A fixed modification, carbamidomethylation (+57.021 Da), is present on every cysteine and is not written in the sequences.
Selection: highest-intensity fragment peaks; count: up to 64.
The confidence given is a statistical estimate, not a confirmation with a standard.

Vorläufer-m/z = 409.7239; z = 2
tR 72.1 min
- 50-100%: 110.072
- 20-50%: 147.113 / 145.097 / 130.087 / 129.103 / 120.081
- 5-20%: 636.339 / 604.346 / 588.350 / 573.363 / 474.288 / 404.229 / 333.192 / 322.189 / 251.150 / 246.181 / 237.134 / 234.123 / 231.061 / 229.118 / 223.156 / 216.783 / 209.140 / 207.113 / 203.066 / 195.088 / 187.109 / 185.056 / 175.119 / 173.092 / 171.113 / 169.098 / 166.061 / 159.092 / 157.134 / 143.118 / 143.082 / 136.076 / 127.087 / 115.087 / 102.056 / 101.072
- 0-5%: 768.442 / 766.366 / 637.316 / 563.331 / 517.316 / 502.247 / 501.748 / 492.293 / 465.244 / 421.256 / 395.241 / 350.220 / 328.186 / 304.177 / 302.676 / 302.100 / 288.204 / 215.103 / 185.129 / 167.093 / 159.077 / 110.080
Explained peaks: 129.103 y1-H2O; 130.087 y1-NH3; 147.113 y1; 159.092 immonium W; 187.109 a2; 215.103 b2; 302.676 y5 2+; 333.192 y2; 404.229 y3; 517.316 y4; 604.346 y5
Proposed peptide: VDSIAWK (very strong, 98%)
Theoretical neutral mass: 817.4334 Da
Bonds covered: 5 of 6
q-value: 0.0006
Protein's organism: Homo sapiens

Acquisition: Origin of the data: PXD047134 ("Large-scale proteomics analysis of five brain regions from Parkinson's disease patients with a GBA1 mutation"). Biological source: Homo sapiens. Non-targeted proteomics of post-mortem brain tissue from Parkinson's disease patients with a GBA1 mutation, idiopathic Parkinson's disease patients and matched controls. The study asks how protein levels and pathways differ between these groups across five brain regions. Conditions of this sample: material: brain tissue; clinical group: idiopathic Parkinson's disease. The protease used was trypsin. Fragmentation: HCD; instrument: Q Exactive HF.